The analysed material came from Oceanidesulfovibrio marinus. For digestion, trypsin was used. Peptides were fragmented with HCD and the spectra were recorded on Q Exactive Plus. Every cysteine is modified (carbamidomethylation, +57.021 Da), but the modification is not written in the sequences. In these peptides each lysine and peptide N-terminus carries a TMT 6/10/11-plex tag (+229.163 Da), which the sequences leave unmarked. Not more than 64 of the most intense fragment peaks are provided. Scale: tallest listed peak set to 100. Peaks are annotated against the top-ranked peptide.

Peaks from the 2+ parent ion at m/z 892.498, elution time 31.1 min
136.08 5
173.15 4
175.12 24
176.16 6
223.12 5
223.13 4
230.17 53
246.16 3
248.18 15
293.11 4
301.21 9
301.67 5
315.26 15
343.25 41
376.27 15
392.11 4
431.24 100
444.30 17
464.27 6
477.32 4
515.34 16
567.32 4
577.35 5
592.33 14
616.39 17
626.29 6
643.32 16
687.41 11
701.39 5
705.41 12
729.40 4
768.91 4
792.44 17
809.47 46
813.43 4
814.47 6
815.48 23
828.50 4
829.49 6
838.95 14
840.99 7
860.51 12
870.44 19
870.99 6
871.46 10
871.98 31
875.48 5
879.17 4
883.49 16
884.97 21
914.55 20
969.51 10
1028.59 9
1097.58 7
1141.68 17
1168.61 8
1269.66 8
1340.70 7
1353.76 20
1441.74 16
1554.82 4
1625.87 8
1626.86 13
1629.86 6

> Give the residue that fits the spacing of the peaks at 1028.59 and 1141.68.
Here the gap is 113.09, a match for leucine or isoleucine (L/I) with its residue mass of 113.08.

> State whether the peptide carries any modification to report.
No, nothing to report.

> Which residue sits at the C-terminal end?
Arginine, i.e. R.

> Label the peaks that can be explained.
175.12 y1, 230.17 intact tag, 246.16 y2, 315.26 a1, 343.25 b1, 431.24 y4, 444.30 b2, 515.34 b3, 616.39 b4, 626.29 y6-17, 643.32 y6, 813.43 y8, 815.48 b6, 870.44 y9, 883.49 p-18^2+, 914.55 b7, 969.51 y10, 1028.59 b9, 1097.58 y11, 1141.68 b10, 1168.61 y12, 1269.66 y13, 1340.70 y14, 1353.76 b12, 1441.74 y15

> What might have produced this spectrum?
LTATAQVGGLPDGQAR - 99%